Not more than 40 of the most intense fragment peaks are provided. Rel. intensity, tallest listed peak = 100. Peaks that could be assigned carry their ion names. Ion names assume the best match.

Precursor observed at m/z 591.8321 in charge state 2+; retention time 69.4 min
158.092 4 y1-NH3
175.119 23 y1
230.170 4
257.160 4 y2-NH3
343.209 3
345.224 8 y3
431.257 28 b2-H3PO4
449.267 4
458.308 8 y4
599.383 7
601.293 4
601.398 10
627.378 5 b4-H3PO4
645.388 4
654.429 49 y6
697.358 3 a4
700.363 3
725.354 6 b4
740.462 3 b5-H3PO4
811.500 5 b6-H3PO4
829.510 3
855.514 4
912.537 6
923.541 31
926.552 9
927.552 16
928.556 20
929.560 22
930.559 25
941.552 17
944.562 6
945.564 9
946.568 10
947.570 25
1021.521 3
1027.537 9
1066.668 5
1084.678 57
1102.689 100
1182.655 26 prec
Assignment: (tmtpro)-GS(ph)PVLAVR (firm)
PTMs: a TMTpro tag on the N-terminus and phosphorylation on S2
Calculated monoisotopic mass: 1181.6494 Da
Intensity explained: 29%
Bond coverage: 4 of 7
Species: Rattus norvegicus
Order not shown by the fragments: G1-S2, P3-V4, A6-V7

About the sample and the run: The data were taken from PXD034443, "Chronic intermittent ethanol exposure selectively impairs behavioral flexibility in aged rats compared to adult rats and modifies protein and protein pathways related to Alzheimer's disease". Source species: Rattus norvegicus. Conditions of this sample: material: hippocampus; time: young adult (8 weeks old at start); extract: phosphopeptide enrichment; tmt mix: ethanol gavage and water gavage rats; fraction: 3. Proteins were proteolysed with trypsin. Mass spectrometer used: Q Exactive HF.